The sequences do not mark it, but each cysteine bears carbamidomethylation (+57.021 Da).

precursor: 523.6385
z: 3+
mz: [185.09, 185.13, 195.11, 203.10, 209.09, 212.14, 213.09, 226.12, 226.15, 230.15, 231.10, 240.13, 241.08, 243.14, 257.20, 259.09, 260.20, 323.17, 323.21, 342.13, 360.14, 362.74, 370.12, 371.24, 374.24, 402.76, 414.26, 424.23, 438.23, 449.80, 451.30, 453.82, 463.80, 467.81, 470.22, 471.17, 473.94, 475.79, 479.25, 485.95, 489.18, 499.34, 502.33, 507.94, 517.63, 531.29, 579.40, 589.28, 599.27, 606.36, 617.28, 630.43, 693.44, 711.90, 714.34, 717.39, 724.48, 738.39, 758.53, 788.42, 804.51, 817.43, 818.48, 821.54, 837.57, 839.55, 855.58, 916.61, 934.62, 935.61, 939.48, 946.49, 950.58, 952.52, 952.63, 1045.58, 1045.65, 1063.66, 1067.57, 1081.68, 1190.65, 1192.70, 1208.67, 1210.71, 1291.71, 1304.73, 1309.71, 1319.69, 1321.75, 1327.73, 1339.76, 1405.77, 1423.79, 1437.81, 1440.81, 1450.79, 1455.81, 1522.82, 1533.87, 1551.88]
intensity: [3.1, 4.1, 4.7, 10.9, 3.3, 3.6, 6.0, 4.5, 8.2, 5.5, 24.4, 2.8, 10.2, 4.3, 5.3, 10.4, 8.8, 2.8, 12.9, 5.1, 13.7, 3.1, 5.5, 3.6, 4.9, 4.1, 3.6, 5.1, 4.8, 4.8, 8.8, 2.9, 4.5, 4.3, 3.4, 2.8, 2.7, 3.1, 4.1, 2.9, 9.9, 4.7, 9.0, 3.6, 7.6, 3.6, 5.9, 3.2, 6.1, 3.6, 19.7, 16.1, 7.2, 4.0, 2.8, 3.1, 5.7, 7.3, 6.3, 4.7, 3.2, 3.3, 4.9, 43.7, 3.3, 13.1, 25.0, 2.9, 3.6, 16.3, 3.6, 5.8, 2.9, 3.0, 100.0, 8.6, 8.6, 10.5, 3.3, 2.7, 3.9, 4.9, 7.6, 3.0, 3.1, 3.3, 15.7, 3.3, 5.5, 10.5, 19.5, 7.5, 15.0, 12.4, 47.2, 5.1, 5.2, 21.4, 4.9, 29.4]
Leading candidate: KTEEEPPKKKNKL (99%)
PTMs: none
Calculated monoisotopic mass: 1567.8934 Da
Mass error: +0.2 ppm
Organism: Caenorhabditis elegans
Measured neutral mass: 1567.894 Da
Order not fixed by the main ion series: none
Assigned peaks: 260.20 [y2], 374.24 [y3], 502.33 [y4], 630.43 [y5], 758.53 [y6], 855.58 [y7], 952.63 [y8], 1081.68 [y9], 1210.71 [y10], 1339.76 [y11], 1440.81 [y12], 230.15 [b2], 617.28 [b5], 714.34 [b6], 939.48 [b8], 1067.57 [b9], 1309.71 [b11], 1437.81 [b12], 935.61 [y8-NH3], 1063.66 [y9-H2O], 1192.70 [y10-H2O], 1321.75 [y11-H2O], 1423.79 [y12-NH3], 711.90 [y12-H2O(2+)], 212.14 [b2-H2O], 470.22 [b4-H2O], 599.27 [b5-H2O], 1291.71 [b11-H2O], 589.28 [a5], 517.63 [parent-H2O(3+)], 195.11 [int. PP], 203.10 [int. TE-CO], 213.09 [int. TE-H2O], 226.15 [int. PK], 231.10 [int. TE], 241.08 [int. EE-H2O], 243.14 [int. KN], 257.20 [int. KK], 259.09 [int. EE], 323.21 [int. PPK], 342.13 [int. TEE-H2O], 360.14 [int. TEE], 371.24 [int. KKN], 451.30 [int. PPKK], 489.18 [int. TEEE], 499.34 [int. KKKN], 579.40 [int. PPKKK], 693.44 [int. PPKKKN], 724.48 [int. PKKKNK]

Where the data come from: The sample was prepared from Caenorhabditis elegans. Sample details: strain: syp-4::ha(ie29); gfp::cosa-1(meIs8); genotype: HA-tagged SYP-4, GFP-tagged COSA-1; material: meiotic nuclei from germline; time: young adult (48 hours after L1); medium: peptone-enriched nematode growth medium with E. coli OP50; treatment: bait: anti-HA antibody (SYP-4::HA); extract: anti-HA immunoprecipitation, in-gel digestion. Protease used: chymotrypsin.